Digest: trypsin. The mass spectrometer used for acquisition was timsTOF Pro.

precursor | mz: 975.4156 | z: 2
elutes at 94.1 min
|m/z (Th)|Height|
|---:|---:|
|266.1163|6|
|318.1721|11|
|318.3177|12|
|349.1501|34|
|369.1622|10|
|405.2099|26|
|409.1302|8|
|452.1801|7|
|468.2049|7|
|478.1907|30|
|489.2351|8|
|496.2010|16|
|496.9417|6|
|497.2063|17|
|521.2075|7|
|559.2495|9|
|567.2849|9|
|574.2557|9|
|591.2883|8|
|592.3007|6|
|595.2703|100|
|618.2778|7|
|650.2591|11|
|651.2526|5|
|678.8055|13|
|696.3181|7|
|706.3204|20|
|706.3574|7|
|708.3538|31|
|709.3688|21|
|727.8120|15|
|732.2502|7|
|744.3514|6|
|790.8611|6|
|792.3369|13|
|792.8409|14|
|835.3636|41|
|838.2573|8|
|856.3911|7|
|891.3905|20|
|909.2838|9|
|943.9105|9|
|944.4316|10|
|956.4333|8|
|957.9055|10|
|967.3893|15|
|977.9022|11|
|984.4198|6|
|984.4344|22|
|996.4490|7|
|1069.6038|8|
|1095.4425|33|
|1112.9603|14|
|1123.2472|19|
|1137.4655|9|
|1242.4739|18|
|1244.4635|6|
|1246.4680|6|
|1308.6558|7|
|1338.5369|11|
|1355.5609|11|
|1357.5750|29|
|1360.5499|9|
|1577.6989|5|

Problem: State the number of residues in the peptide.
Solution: Residues: 17.

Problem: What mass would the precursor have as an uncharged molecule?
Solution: The expression (m/z − 1.00728) × 2 evaluates to 1948.817 Da.

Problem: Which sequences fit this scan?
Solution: (pyro)-QGPTEVLM(ox)EMEDWSGNK
Match confidence: 99%
Alternative assignments: none in contention

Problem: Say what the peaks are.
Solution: 266.1163 (b3), 318.1721 (y3), 349.1501 (b4-H2O), 405.2099 (y4), 478.1907 (b5-H2O), 489.2351 (internal-EVLM(ox)), 496.2010 (b5), 521.2075 (internal-LM(ox)EM), 574.2557 (y5-NH3), 591.2883 (y5), 595.2703 (b6), 706.3204 (y6), 708.3538 (b7), 727.8120 (y12^2), 792.3369 (y13^2), 792.8409 (y13^2 isotope), 835.3636 (y7), 891.3905 (y15^2), 956.4333 (a9), 967.3893 (b9-NH3), 984.4344 (b9), 1095.4425 (y9), 1242.4739 (y10), 1338.5369 (y11-NH3), 1355.5609 (y11)